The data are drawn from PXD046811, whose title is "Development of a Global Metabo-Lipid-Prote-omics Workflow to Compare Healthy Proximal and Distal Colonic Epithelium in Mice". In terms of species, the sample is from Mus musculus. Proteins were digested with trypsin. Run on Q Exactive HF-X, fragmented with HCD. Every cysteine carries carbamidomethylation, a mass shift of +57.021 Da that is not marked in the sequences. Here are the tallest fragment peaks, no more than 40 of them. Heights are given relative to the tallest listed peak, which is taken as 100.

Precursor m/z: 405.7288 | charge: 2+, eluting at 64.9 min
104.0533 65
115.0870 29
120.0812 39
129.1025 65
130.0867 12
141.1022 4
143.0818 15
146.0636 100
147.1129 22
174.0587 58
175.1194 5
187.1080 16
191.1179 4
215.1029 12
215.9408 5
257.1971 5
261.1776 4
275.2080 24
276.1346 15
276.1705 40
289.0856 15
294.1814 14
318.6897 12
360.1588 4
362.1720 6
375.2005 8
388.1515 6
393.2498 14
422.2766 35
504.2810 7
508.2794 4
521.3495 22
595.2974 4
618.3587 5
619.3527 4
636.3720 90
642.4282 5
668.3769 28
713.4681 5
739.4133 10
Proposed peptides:
1. AAFQVFK [99%]
Modified residues: none; Elemental formula: C40H59N9O9; Bond coverage: 5 of 6; Species: Mus musculus; Stretches of unproven order: F3-Q4
Annotated peaks:
  147.1129 y1
  294.1814 y2
  393.2498 y3
  668.3769 y5
  739.4133 y6
  143.0818 b2
  129.1025 y1-H2O
  130.0867 y1-NH3
  276.1705 y2-H2O
  504.2810 y4-NH3
  115.0870 a2
  375.2005 internal FQV
  120.0812 imm. F